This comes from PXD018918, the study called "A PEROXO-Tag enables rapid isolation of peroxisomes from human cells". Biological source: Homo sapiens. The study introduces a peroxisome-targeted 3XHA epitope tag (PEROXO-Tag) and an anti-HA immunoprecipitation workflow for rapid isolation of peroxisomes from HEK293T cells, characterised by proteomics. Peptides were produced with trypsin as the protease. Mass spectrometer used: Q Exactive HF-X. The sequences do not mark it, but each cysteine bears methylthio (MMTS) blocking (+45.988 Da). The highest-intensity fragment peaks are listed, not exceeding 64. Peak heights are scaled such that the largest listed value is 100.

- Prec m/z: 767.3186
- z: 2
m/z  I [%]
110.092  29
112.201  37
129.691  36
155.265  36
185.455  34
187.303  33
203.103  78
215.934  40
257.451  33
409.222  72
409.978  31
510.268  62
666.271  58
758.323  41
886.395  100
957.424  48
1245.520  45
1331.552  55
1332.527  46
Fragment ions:
| m/z | ion |
|---|---|
| 203.103 | b_2+ |
| 409.222 | y_3+ |
| 510.268 | y_4+ |
| 666.271 | y_12++ |
| 758.323 | prec-H2O++ |
| 886.395 | y_7+ |
| 957.424 | y_8+ |
| 1331.552 | y_12+ |
ID: TTSGDDACNLTSFR, good, 90%
Mods: only the fixed ones; Intensity explained: 56%; Backbone bonds with an ion: 5 of 13; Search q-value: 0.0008; From protein: Dedicator of cytokinesis protein 7 (DOCK7, Q96N67); Neutral mass: 1532.623 Da; Order taken from the database: S3-D6, C8-L10, S12-R14